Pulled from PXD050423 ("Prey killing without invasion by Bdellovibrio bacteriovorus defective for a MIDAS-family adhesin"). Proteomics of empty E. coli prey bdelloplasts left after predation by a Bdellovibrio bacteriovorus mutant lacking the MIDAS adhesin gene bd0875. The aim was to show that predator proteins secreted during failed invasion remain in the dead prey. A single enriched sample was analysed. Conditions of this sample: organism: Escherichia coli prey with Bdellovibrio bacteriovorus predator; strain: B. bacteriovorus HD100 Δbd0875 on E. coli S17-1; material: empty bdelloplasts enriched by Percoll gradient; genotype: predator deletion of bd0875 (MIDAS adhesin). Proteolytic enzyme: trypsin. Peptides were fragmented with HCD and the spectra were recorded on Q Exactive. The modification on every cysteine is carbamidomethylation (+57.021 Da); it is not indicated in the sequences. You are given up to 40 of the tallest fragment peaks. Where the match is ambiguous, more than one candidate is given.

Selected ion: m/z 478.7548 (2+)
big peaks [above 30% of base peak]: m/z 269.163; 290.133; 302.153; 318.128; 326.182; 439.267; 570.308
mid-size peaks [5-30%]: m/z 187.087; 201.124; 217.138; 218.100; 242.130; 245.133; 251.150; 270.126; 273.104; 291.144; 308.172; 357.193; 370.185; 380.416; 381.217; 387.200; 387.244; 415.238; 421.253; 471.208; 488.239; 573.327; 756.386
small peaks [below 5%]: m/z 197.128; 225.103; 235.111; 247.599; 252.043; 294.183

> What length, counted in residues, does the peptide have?
The peptide has 8 residues.

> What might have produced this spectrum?
SIWMIGLH, 99%

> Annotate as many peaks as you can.
y4 439.267; y3 326.182; y5 570.308; internal MIG 302.153; internal WM 318.128; internal WM-28 290.133; y2 269.163; b2 201.124; y6 756.386; internal MI-28 217.138; y2-18 251.150; internal MIGL 415.238; internal MI 245.133; b3 387.200; y4-18 421.253; y3-18 308.172

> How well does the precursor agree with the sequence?
The m/z calculates to 478.7548, so the error is +0.1 ppm.

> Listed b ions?
b2 and b3.